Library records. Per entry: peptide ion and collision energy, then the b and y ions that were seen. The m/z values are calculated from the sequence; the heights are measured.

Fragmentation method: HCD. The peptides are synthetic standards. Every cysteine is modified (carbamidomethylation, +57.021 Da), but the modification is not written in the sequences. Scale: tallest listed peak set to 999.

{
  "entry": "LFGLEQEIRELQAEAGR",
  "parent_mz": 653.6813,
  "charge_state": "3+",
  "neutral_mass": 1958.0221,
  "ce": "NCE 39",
  "peaks": {"923.476": [282, "y16(2+)"], "873.442": [111, "y8"], "849.942": [999, "y15(2+)"], "821.431": [101, "y14(2+)"], "764.889": [282, "y13(2+)"], "744.400": [101, "y7"], "700.368": [272, "y12(2+)"], "636.339": [61, "y11(2+)"], "631.316": [91, "y6"], "571.817": [232, "y10(2+)"], "515.275": [61, "y9(2+)"], "503.257": [121, "y5"], "432.220": [50, "y4"], "318.181": [182, "b3"], "303.178": [222, "y3"], "261.160": [172, "b2"], "232.140": [30, "y2"], "175.119": [141, "y1"]}
}

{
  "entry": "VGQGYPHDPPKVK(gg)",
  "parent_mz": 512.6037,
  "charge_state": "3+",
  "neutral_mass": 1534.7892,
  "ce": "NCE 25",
  "peaks": {"1176.580": [10, "b11"], "1031.563": [40, "y8"], "934.510": [10, "y7"], "854.379": [20, "b8"], "797.452": [40, "y6"], "739.352": [10, "b7"], "718.868": [999, "y12(2+)"], "690.357": [160, "y11(2+)"], "626.328": [340, "y10(2+)"], "597.817": [30, "y9(2+)"], "585.372": [20, "y4"], "516.285": [180, "y8(2+)"], "467.759": [20, "y7(2+)"], "427.693": [40, "b8(2+)"], "360.224": [10, "y2"], "341.716": [70, "y5(2+)"], "285.156": [50, "b3"], "261.156": [40, "y1"], "157.097": [110, "b2"]}
}

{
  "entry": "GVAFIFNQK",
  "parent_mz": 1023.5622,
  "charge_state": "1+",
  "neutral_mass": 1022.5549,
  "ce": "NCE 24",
  "peaks": {"877.457": [410, "b8"], "867.472": [330, "y7"], "796.435": [200, "y6"], "749.398": [190, "b7"], "649.367": [240, "y5"], "635.355": [240, "b6"], "536.283": [999, "y4"], "488.287": [210, "b5"], "389.214": [569, "y3"], "375.203": [180, "b4"], "275.171": [110, "y2"]}
}

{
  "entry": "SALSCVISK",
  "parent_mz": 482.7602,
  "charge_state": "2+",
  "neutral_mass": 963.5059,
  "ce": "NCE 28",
  "peaks": {"877.481": [30, "y8"], "806.444": [779, "y7"], "693.360": [999, "y6"], "618.292": [10, "b6"], "606.328": [230, "y5"], "446.297": [40, "y4"], "439.244": [10, "y8(2+)"], "403.726": [330, "y7(2+)"], "359.193": [30, "b4"], "347.229": [70, "y3"], "347.184": [10, "y6(2+)"], "272.160": [110, "b3"], "234.145": [130, "y2"], "159.076": [410, "b2"], "147.113": [30, "y1"]}
}

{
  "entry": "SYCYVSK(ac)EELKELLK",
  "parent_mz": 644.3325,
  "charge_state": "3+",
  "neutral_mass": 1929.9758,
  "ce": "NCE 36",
  "peaks": {"1357.794": [230, "y11"], "1258.725": [949, "y10"], "1171.693": [240, "y9"], "1001.588": [749, "y8"], "872.545": [370, "y7"], "840.948": [250, "y13(2+)"], "760.932": [280, "y12(2+)"], "743.503": [250, "y6"], "679.401": [480, "y11(2+)"], "630.419": [260, "y5"], "629.866": [999, "y10(2+)"], "586.350": [320, "y9(2+)"], "574.197": [40, "b4"], "502.324": [330, "y4"], "411.133": [370, "b3"], "373.281": [230, "y3"], "260.197": [380, "y2"], "251.103": [529, "b2"], "147.113": [679, "y1"]}
}

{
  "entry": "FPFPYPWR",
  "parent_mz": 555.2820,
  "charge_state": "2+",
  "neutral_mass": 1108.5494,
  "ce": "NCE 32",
  "peaks": {"962.488": [80, "y7"], "865.436": [300, "y6"], "718.367": [999, "y5"], "621.314": [80, "y4"], "481.748": [50, "y7(2+)"], "458.251": [130, "y3"], "433.221": [70, "y6(2+)"], "359.687": [110, "y5(2+)"], "245.128": [370, "b2"], "175.119": [60, "y1"]}
}

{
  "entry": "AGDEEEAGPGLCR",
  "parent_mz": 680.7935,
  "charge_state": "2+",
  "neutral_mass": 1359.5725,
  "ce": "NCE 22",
  "peaks": {"1186.468": [50, "b12"], "1117.494": [40, "y10"], "1026.438": [110, "b11"], "988.452": [210, "y9"], "913.353": [30, "b10"], "859.409": [360, "y8"], "759.279": [230, "b8"], "730.366": [549, "y7"], "702.258": [420, "b7"], "659.329": [999, "y6"], "645.275": [40, "y12(2+)"], "631.221": [240, "b6"], "616.764": [50, "y11(2+)"], "602.308": [500, "y5"], "559.251": [40, "y10(2+)"], "505.255": [30, "y4"], "502.178": [160, "b5"], "448.234": [40, "y3"], "373.135": [130, "b4"], "335.150": [230, "y2"], "244.093": [80, "b3"], "175.119": [60, "y1"]}
}